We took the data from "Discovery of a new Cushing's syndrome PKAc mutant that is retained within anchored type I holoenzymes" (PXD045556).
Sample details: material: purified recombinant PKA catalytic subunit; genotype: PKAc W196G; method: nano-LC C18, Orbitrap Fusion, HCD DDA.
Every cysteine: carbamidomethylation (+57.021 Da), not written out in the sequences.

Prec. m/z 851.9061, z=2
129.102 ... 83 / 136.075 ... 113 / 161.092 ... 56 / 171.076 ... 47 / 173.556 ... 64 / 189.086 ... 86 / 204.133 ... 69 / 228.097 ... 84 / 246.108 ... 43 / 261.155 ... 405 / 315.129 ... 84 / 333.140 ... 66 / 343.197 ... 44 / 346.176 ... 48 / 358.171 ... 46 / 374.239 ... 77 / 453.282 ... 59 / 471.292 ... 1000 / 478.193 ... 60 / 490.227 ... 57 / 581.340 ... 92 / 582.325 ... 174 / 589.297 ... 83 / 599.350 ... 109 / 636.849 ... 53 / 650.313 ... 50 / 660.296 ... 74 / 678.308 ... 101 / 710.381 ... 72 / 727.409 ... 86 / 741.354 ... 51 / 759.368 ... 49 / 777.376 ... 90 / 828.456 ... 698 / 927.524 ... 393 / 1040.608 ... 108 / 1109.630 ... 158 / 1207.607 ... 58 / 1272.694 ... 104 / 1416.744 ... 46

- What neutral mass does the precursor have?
  M = (m/z − 1.00728) × 2 = 1701.798 Da.

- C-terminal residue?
  K (lysine).

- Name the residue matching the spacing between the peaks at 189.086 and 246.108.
  The peaks are 57.022 apart, matching glycine (G) with residue mass 57.021.

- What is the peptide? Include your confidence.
  STGSYS(ph)LVTQQPLGGK, 99%

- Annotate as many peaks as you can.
  204.133 y2; 261.155 y3; 374.239 y4; 471.292 y5; 599.350 y6; 727.409 y7; 828.456 y8; 927.524 y9; 1040.608 y10; 1207.607 y11; 189.086 b2; 246.108 b3; 333.140 b4; 129.102 y1-H2O; 582.325 y6-NH3; 710.381 y7-NH3; 1109.630 y11-H3PO4; 1272.694 y12-H3PO4; 636.849 y12-H3PO4(2+); 1416.744 y14-H3PO4; 171.076 b2-H2O; 228.097 b3-H2O; 315.129 b4-H2O; 478.193 b5-H2O; 678.308 b7-H3PO4; 777.376 b8-H3PO4; 161.092 a2; 358.171 int(TQQ); 136.075 Y immonium

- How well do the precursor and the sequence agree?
  Referenced to the computed m/z of 851.9060, the error is +0.1 ppm.

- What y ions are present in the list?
  y2, y3, y4, y5, y6, y7, y8, y9, y10 and y11.

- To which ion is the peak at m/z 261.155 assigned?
  That peak, m/z 261.155, is y3: the last 3 residues (GGK), charge 1+.

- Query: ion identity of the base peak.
  m/z 471.292, ion y5, the last 5 residues (PLGGK), charge 1+.